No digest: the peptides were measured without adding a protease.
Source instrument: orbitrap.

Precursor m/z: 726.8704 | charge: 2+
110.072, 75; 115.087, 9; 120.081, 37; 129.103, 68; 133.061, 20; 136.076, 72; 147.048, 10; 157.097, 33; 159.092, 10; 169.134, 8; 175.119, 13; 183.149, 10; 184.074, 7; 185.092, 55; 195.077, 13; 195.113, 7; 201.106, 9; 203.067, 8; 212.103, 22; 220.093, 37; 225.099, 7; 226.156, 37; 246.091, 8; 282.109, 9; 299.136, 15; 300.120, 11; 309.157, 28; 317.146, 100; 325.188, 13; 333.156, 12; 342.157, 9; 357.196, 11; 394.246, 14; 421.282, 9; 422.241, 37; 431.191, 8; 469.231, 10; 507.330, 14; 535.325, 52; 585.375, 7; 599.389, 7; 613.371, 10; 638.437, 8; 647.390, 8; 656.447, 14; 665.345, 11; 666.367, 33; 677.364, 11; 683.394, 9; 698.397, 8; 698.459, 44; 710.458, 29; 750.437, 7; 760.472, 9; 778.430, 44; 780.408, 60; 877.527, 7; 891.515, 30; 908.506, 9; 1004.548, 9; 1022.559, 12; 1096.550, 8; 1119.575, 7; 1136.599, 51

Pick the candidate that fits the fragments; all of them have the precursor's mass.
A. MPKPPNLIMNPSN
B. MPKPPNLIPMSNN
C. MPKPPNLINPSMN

Option A.

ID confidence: 99%
Ions assigned: {"y1": 133.061, "a2": 201.106, "y2-NH3": 203.067, "y2": 220.093, "y3-H2O": 299.136, "y3-NH3": 300.120, "internal-PPN": 309.157, "y3": 317.146, "internal-PNL": 325.188, "b3": 357.196, "internal-PPNL": 422.241, "y4": 431.191, "internal-PPNLI": 535.325, "internal-PKPPNL": 647.390, "b6": 665.345, "internal-PPNLIM": 666.367, "a7": 750.437, "b7": 778.430, "b8": 891.515, "b9-H2O": 1004.548, "b9": 1022.559, "y10": 1096.550, "b10-NH3": 1119.575, "b10": 1136.599}